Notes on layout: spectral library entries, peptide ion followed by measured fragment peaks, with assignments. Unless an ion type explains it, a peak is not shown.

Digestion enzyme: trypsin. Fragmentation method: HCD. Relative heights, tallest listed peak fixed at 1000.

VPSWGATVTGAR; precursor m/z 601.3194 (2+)
159.09/672 [imm. W]
169.13/529 [a2]
175.12/432 [y1]
197.13/425 [b2]
284.16/212 [b3]
404.23/119 [y4]
451.23/117 [y9-NH3++]
503.29/133 [y5]
551.78/588 [y11++]
604.34/245 [y6]
675.38/208 [y7]
732.40/1000 [y8]
918.48/492 [y9]
1005.51/823 [y10]
1102.56/110 [y11]
Est. probability: 0.99

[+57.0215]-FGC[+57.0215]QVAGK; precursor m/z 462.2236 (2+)
72.08/105 [imm. V]
84.04/88 [imm. Q-NH3]
84.08/309 [imm. K-NH3]
101.07/67 [imm. Q]
101.11/20 [imm. K]
120.08/399 [imm. F]
129.10/367 [y1-H2O]
130.09/170 [y1-NH3]
133.04/53 [imm. C(cam)]
147.11/162 [y1]
177.10/1000 [a1]
186.12/63 [y2-H2O]
187.11/20 [y2-NH3]
204.13/155 [y2]
234.12/56 [a2]
257.16/32 [y3-H2O]
258.14/17 [y3-NH3]
262.12/55 [b2]
275.17/134 [y3]
346.12/19 [internal GC[+57.0215]Q]
374.24/43 [y4]
388.16/14 [internal C[+57.0215]QV]
459.20/11 [internal C[+57.0215]QVA]
485.27/28 [y5-NH3]
502.30/14 [y5]
662.33/13 [y6]
719.35/19 [y7]
Est. probability: 0.90